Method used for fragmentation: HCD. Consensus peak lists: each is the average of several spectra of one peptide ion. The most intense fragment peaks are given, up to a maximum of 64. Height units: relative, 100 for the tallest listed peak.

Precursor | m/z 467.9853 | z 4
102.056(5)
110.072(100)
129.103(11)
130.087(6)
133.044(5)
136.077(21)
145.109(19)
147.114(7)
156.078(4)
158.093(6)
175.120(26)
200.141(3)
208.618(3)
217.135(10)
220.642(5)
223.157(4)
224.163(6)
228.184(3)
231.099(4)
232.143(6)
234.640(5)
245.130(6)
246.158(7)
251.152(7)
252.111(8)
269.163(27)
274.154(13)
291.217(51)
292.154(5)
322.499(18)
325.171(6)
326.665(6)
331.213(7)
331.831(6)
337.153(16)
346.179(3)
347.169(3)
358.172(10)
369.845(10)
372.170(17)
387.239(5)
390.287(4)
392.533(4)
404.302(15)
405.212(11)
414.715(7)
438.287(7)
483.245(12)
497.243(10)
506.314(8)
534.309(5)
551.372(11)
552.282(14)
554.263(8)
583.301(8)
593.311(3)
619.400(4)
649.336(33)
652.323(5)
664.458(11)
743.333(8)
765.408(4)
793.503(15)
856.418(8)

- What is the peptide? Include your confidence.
  (+144.10)-SVHDC(+57.02)IHNIPFTER
Reliability: very high

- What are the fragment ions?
  175.120 = y1, 405.212 = y3, 552.282 = y4, 649.336 = y5, 325.171 = y5²⁺, 232.143 = b1, 331.213 = b2, 234.640 = b3²⁺, 583.301 = b4, 292.154 = b4²⁺, 743.333 = b5, 372.170 = b5²⁺, 856.418 = b6, 497.243 = b7²⁺, 331.831 = b7³⁺, 554.263 = b8²⁺, 369.845 = b8³⁺, 158.093 = y1-NH3, 217.135 = internal-PF-CO, 223.157 = internal-IH-CO, 231.099 = internal-TE, 245.130 = internal-PF, 251.152 = internal-IH, 252.111 = internal-HN, 346.179 = internal-PFT, 102.056 = imm E, 110.072 = imm H, 133.044 = imm C(cam), 145.109 = tag ion

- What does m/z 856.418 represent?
  m/z 856.418 is assigned as b6, that is, the first 6 residues (SVHDCI), charge 1+.